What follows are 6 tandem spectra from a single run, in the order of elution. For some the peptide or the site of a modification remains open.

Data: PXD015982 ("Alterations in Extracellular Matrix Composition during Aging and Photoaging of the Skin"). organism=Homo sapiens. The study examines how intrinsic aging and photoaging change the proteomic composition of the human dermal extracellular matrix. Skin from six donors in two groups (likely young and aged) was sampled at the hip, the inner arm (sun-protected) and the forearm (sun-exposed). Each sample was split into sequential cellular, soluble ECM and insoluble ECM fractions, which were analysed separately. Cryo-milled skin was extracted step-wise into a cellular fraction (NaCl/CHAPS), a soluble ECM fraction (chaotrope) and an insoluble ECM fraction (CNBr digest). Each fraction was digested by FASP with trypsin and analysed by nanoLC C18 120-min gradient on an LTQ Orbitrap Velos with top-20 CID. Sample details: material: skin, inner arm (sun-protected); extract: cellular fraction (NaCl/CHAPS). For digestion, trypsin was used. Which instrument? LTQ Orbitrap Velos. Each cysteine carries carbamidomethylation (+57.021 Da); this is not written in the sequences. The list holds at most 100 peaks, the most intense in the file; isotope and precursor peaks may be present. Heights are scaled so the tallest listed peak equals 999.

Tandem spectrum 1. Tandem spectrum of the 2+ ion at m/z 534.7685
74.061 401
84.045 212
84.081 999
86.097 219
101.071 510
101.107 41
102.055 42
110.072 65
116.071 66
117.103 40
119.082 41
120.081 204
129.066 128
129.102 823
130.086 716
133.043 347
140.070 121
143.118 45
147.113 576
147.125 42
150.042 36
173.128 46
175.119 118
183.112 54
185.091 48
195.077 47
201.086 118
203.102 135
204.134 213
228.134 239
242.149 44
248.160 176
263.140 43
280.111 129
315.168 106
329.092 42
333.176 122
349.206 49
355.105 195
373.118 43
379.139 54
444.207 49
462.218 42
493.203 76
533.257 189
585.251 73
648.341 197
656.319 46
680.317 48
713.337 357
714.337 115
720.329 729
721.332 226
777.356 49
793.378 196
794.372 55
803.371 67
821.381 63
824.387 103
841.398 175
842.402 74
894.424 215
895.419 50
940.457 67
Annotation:
84.081  Imm-K-NH3
129.102  y1-H2O
720.329  b8
130.086  y1-NH3
147.113  y1
101.071  a2
74.061  Imm-T
713.337  y7
228.134  b3
721.332  b8 iso1
86.097  Imm-L/I
84.045  Imm-Q-NH3
793.378  a9
248.160  y2
841.398  y8
203.102  internal-TT
129.066  b2
714.337  y7 iso1
824.387  y8-NH3
842.402  y8 iso1
940.457  y9
803.371  b9-H2O
821.381  b9
349.206  y3
185.091  internal-TT-H2O
656.319  y6
462.218  y9-NH3++
101.107  Imm-K
Peptide: GAVQGGLDTTK with a sodium ion in place of a proton (+21.982 Da); the site is not settled (90%)
Precursor neutral mass: 1067.522 Da

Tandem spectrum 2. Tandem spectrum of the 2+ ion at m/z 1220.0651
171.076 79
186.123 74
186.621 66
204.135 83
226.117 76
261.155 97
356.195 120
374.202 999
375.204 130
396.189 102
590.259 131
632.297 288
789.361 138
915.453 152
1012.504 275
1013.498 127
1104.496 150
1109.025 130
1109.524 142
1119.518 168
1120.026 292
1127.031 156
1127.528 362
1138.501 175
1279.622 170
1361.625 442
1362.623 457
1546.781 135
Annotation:
374.202  y4
1127.528  y25++ iso1
632.297  y7
1012.504  y11
1138.501  b26-NH3++
1279.622  y14
1127.031  y25++
915.453  y10
375.204  y4 iso1
356.195  y4-H2O
396.189  internal-P[+15.9949]GPQ
261.155  y3
204.135  y2
171.076  internal-P[+15.9949]G
226.117  internal-PQ
186.123  y2-H2O
Peptide: GEP[+15.9949]GPQGHAGAQGPP[+15.9949]GPP[+15.9949]GINGSP[+15.9949]GGK (35%) or anything else (65%)
Precursor neutral mass: 2438.116 Da

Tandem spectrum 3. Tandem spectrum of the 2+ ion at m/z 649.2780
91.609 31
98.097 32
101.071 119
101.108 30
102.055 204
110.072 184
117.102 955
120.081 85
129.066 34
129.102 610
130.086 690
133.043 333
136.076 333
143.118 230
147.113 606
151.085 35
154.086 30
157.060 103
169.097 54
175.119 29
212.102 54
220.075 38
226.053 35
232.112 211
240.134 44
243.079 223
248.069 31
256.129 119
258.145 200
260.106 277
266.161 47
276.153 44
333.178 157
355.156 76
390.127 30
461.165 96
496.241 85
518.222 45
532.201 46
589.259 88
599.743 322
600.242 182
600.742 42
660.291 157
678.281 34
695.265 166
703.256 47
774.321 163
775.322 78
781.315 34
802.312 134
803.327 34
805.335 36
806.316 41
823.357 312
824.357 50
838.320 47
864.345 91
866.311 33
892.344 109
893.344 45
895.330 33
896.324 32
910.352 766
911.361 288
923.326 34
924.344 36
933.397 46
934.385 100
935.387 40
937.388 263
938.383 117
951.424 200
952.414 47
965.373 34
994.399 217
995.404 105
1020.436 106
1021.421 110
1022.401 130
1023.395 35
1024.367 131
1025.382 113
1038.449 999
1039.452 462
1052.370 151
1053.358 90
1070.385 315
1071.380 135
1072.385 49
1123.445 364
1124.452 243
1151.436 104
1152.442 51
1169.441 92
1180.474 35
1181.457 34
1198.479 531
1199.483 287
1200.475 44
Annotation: -
Peptide: no confident match
Precursor neutral mass: 1296.541 Da

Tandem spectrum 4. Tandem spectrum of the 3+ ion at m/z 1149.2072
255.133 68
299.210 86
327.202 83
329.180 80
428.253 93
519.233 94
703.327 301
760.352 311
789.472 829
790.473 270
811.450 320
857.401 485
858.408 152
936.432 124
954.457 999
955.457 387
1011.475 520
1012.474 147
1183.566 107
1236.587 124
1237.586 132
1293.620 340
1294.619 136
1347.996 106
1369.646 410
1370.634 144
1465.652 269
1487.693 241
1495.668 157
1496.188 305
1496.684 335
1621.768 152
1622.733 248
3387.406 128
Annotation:
954.457  y10
1011.475  y11
857.401  y9
955.457  y10 iso1
1293.620  y14
760.352  y8
703.327  y7
1495.668  y33++
1621.768  y18
858.408  y9 iso1
1012.474  y11 iso1
1294.619  y14 iso1
1237.586  b28-H2O++
1236.587  y13
936.432  y10-H2O
519.233  y5
299.210  a4
327.202  b4
Peptide: GLVGEP[+15.9949]GPAGSKGESGNKGEP[+15.9949]GSAGPQGPPGPSGEEGK (35%) or anything else (65%)
Precursor neutral mass: 3444.600 Da

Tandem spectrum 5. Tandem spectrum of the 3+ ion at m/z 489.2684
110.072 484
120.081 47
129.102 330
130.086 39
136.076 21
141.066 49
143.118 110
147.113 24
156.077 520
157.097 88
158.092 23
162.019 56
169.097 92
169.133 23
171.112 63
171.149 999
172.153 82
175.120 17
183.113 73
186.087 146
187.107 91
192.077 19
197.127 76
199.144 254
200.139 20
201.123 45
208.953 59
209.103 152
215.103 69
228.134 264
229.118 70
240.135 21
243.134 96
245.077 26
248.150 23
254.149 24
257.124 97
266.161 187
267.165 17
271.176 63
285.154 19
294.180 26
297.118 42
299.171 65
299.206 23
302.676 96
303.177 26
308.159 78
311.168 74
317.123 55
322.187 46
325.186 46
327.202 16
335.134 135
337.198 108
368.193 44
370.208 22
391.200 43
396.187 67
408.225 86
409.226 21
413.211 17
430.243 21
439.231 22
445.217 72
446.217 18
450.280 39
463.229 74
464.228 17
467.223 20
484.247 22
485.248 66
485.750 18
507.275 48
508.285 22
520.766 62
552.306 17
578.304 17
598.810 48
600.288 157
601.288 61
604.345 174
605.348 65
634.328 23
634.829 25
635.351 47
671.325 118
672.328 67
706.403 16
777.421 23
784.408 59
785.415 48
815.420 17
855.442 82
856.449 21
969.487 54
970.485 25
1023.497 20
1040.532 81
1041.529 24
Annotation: -
Peptide: unidentified
Precursor neutral mass: 1464.783 Da

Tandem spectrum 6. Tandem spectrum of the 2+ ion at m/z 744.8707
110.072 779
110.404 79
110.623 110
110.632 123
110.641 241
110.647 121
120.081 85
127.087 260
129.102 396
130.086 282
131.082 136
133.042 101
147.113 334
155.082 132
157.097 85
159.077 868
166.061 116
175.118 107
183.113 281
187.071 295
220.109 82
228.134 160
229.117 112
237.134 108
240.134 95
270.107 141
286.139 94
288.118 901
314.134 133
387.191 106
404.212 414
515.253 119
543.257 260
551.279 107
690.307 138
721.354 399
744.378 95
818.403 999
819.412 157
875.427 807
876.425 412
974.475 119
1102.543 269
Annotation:
818.403  y8
288.118  b3
159.077  b2
875.427  y9
404.212  y4
876.425  y9 iso1
721.354  y7
129.102  y1-H2O
147.113  y1
187.071  internal-GE
130.086  y1-NH3
1102.543  y12
127.087  internal-GP-CO
543.257  y12-NH3++
228.134  internal-VGA
819.412  y8 iso1
270.107  b3-H2O
131.082  a2
155.082  internal-GP
515.253  b6
974.475  y10
229.117  internal-EV
551.279  y5
387.191  b4
286.139  internal-GEV
120.081  Imm-F
157.097  internal-VG
Peptide: TGEVGAVGPP[+15.9949]GFAGEK (70%) or anything else (30%)
Precursor neutral mass: 1487.727 Da